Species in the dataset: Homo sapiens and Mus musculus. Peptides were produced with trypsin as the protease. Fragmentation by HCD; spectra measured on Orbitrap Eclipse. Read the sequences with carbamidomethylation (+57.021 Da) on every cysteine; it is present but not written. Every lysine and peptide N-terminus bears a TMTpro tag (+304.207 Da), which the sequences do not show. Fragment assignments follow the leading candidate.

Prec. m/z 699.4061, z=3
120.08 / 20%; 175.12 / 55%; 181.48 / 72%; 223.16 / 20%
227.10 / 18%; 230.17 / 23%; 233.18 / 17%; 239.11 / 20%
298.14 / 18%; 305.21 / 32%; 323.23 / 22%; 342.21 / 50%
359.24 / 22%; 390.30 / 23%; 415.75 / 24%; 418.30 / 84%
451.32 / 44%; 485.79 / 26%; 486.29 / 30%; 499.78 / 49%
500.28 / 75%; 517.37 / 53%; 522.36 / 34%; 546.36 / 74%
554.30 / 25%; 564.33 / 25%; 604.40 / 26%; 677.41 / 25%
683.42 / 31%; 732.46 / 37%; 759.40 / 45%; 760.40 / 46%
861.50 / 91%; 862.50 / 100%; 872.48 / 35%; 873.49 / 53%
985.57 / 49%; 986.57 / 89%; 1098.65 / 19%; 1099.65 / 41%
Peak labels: 175.12 is y1, 359.24 is y3, 759.40 is y7, 872.48 is y8, 985.57 is y9, 1098.65 is y10, 418.30 is b1, 517.37 is b2, 604.40 is b3, 732.46 is b4, 861.50 is b5, 499.78 is b6^2+, 342.21 is y3-NH3, 390.30 is a1, 298.14 is internal PEA, 305.21 is intact tag, 862.50 is b5 M+1
Rank 1: LVSQEHLLLSSPEALR [almost certain]
Mods: only the fixed ones; Theoretical neutral mass: 2095.1962 Da; Precursor error: +0.1 ppm; Share of listed intensity explained: 48%; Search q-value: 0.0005